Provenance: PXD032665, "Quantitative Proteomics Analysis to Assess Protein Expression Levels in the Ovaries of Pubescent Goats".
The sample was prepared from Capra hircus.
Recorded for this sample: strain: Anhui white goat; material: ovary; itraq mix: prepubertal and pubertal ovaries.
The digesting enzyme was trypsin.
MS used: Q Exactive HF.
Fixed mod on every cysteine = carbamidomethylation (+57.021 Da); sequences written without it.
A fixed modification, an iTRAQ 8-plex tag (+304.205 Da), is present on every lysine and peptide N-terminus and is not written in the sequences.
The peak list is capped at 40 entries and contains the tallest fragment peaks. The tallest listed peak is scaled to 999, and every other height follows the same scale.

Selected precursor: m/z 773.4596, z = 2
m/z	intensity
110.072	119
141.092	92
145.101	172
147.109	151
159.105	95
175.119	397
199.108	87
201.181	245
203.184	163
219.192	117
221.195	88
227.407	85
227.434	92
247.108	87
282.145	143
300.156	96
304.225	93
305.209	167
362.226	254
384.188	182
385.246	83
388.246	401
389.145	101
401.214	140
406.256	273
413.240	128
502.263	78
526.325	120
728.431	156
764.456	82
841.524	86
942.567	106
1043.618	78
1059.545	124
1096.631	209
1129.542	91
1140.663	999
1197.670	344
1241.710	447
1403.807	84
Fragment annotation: y1 (175.119), y3 (401.214), y4 (502.263), y6 (728.431), y7 (841.524), y8 (942.567), y9 (1043.618), y10 (1140.663), b1 (406.256), y3-NH3 (384.188), prec-H2O++ (764.456), int. PTT-H2O (282.145), int. PTT (300.156), int. PTTI (413.240), int. PTTIL (526.325)
Top hit: TPTTILLTPER
Conf.: 0.99
Molecular formula: C62[13C]7H120N17[15N]O21 | Matched intensity: 43% | Bond coverage: 8 of 10 | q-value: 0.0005 | Stretches of unproven order: P9-E10